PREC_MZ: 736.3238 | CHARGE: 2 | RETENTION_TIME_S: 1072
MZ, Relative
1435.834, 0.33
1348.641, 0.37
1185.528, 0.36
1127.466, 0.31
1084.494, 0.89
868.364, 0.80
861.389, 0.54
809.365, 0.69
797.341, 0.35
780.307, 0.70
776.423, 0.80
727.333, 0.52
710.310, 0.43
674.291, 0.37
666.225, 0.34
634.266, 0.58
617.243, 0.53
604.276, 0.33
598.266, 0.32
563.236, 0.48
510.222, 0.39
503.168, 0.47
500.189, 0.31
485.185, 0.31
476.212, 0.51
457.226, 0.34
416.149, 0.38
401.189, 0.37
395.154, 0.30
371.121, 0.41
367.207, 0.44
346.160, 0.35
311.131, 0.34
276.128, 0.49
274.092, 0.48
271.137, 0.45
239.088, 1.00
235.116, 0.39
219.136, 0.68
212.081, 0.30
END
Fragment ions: 219.14 y2; 563.24 y5; 634.27 y6; 797.34 y7; 868.36 y8; 476.21 b4; 604.28 b5; 617.24 y6-17; 780.31 y7-17; 727.33 p-18(2+)
What it could be:
1. FQEAQAYADDNSL: 99%
Mods: none; Elemental formula: C63H90N16O25; Theoretical neutral mass: 1470.6263 Da; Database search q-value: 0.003; From protein: Ras-related protein Rab-5C (RAB5C, P51148)

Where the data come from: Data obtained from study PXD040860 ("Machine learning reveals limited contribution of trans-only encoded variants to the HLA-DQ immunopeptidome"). This one is from Homo sapiens. Recorded for this sample: run type: fraction series; strain: IHW09084; material: HLA-homozygous B lymphoblastoid cells; medium: RPMI with 15% fetal bovine serum and sodium pyruvate; extract: HLA-DQ-bound peptides (SPVL3 antibody affinity eluate); fraction: RP-HPLC fraction 19. No protease digestion was performed before the peptides were measured. Instrument | TripleTOF 5600.